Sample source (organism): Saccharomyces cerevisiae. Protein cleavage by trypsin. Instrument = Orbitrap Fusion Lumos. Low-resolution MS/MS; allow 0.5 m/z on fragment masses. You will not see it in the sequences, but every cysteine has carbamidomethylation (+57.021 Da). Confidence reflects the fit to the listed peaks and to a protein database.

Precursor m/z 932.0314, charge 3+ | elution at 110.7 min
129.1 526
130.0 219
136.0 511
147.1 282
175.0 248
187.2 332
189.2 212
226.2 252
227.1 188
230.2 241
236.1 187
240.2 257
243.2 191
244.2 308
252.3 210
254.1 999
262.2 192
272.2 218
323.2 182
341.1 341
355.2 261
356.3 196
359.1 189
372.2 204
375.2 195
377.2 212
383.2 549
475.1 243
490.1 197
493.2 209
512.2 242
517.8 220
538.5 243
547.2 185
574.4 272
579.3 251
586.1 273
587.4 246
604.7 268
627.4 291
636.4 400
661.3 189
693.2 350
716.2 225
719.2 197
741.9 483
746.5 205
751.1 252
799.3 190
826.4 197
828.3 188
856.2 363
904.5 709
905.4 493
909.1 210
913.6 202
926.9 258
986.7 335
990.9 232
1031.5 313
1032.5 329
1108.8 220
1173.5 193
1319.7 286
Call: S(+79.97)S(+79.97)DEEDFNDIYGDDKPTTTEEVK
Estimated probability: 95%
Calculated monoisotopic mass: 2793.0467 Da
Precursor error: +9.2 ppm
Share of listed intensity explained: 29%
Bond coverage: 11 of 22
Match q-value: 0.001
Protein match: Nuclear polyadenylated RNA-binding protein 4 (HRP1, Q99383)
Location: 2-24
Species: Saccharomyces cerevisiae
Measured neutral mass: 2793.072 Da
Stretches of unproven order: S1-D3, E5-D6, F7-N8, D9-I10, G12-D13, P16-E20, E21-V22
Annotation: 129.1 y1-H2O, 136.0 immonium Y, 147.1 y1, 375.2 y3, 574.4 y10^2+, 741.9 y13^2+, 856.2 y15^2+, 904.5 y8, 905.4 y8 isotope, 986.7 y17^2+, 1032.5 y9, 1108.8 y19^2+, 1173.5 y20^2+, 1319.7 y12